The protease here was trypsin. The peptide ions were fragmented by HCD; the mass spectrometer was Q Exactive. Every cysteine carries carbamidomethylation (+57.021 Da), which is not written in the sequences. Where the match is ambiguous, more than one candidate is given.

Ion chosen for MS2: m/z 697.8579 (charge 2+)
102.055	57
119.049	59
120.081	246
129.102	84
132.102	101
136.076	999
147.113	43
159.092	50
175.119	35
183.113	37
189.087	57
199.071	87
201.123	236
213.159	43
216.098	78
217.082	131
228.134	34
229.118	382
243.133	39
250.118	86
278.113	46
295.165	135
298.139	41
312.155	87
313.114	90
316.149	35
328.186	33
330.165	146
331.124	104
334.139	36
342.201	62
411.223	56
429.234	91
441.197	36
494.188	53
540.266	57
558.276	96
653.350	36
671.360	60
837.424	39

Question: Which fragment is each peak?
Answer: 132.102 (y1 +L), 295.165 (y2 +Y), 229.118 (b2 +VE), 342.201 (b3 +I), 429.234 (b4 +S), 558.276 (b5 +E), 671.360 (b6 +L), 411.223 (b4-H2O), 540.266 (b5-H2O), 653.350 (b6-H2O), 201.123 (a2), 189.087 (internal SE-CO), 199.071 (internal SE-H2O), 213.159 (internal LV), 216.098 (internal TN), 217.082 (internal SE), 243.133 (internal EI), 250.118 (internal NY-CO), 278.113 (internal NY), 298.139 (internal VDT-H2O), 312.155 (internal EIS-H2O), 313.114 (internal DTN-H2O), 316.149 (internal VDT), 328.186 (internal LVD), 330.165 (internal EIS), 331.124 (internal DTN), 494.188 (internal DTNY), 102.055 (imm E), 136.076 (imm Y)

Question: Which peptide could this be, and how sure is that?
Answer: VEISELVDTNYL, probability 99%

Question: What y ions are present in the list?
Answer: y1 and y2.

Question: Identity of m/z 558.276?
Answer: At m/z 558.276: b5, corresponding to the first 5 residues (VEISE), charge 1+.

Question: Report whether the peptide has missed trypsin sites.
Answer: Zero missed sites.

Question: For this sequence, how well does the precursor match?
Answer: Expected m/z 697.8561; deviation +2.6 ppm.